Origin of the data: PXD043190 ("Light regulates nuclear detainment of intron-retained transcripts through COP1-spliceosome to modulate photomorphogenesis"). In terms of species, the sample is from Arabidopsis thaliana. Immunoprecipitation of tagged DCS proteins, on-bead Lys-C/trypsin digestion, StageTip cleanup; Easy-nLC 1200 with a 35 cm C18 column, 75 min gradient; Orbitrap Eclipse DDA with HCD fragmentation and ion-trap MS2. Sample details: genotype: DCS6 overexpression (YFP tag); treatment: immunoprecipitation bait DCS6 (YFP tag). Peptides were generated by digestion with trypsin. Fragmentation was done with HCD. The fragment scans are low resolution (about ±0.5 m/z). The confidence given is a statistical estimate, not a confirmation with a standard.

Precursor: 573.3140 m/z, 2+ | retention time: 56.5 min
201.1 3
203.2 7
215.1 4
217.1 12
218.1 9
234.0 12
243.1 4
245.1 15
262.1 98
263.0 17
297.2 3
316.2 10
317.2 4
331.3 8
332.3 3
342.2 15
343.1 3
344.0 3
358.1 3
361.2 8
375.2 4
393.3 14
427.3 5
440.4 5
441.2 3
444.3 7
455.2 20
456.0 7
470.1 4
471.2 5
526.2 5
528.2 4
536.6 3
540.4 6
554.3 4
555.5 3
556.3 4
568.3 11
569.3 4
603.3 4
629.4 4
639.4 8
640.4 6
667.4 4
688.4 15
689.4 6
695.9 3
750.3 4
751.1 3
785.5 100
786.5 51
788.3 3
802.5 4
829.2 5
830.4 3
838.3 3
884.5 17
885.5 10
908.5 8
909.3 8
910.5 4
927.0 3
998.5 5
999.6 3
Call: FNVPDEIIAK (0.99)
PTMs: none
Monoisotopic mass: 1144.6128 Da
Explained intensity: 59%
Bond coverage: 7 of 9
Fragment annotation: 218.1 [y2], 331.3 [y3], 444.3 [y4], 688.4 [y6], 785.5 [y7], 393.3 [y7 2+], 884.5 [y8], 998.5 [y9], 262.1 [b2], 361.2 [b3], 427.3 [y4-NH3], 245.1 [b2-NH3], 234.0 [a2], 689.4 [y6 iso1], 786.5 [y7 iso1], 885.5 [y8 iso1]